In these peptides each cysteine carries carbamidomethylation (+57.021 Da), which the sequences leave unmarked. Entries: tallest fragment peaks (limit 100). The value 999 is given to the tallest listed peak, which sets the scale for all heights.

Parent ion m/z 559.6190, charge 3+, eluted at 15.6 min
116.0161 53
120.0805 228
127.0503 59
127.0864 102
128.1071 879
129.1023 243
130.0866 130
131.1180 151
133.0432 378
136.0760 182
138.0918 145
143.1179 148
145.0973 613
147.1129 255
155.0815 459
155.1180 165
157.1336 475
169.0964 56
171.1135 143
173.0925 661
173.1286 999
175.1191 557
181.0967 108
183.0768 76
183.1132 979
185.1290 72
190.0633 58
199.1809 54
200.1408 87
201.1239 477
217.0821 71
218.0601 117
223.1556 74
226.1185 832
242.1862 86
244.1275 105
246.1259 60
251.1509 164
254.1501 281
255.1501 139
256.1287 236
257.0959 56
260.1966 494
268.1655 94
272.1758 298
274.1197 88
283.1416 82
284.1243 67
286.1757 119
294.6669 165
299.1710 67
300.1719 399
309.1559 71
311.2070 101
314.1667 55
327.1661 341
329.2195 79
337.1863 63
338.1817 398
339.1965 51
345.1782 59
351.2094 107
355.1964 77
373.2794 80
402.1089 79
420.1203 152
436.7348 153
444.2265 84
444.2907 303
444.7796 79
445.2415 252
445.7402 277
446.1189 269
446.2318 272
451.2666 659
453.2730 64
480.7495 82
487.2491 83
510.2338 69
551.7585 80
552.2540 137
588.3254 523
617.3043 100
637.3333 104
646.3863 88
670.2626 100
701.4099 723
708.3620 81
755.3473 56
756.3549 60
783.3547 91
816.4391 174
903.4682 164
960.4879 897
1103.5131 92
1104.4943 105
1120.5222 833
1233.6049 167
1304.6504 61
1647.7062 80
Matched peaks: {"133.0432": "Imm-C(cam)", "136.0760": "Imm-Y", "145.0973": "internal TA-CO", "155.0815": "internal TA-H2O", "157.1336": "internal AI-CO", "173.0925": "internal TA", "173.1286": "a2", "175.1191": "y1", "183.1132": "b2-H2O", "185.1290": "internal AI", "190.0633": "internal CG-CO", "201.1239": "b2", "218.0601": "internal CG", "223.1556": "internal LH-CO", "226.1185": "internal ATA-H2O", "244.1275": "internal ATA", "246.1259": "internal IC-CO", "251.1509": "internal LH", "254.1501": "b3-H2O", "268.1655": "internal TAI-H2O", "274.1197": "internal IC", "286.1757": "internal TAI", "294.6669": "y4++", "338.1817": "y2", "345.1782": "internal TATA", "351.2094": "y5++", "355.1964": "b4-H2O", "420.1203": "internal CGSD", "451.2666": "y3", "480.7495": "y8++", "551.7585": "y9-H2O++", "552.2540": "y9-NH3++", "588.3254": "y4", "617.3043": "y10++", "701.4099": "y5", "816.4391": "y6", "903.4682": "y7", "960.4879": "y8", "1120.5222": "y9", "1233.6049": "y10", "1304.6504": "y11"}
Proposed sequence: VTATAICGSDLHLYR
ID confidence: 0.99
Modified residues: only the fixed ones | Elemental formula: C72H117N21O23S | Share of listed intensity explained: 60% | Bond coverage: 12 of 14

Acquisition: Digest: trypsin. Acquisition details: instrument Q Exactive, fragmentation HCD.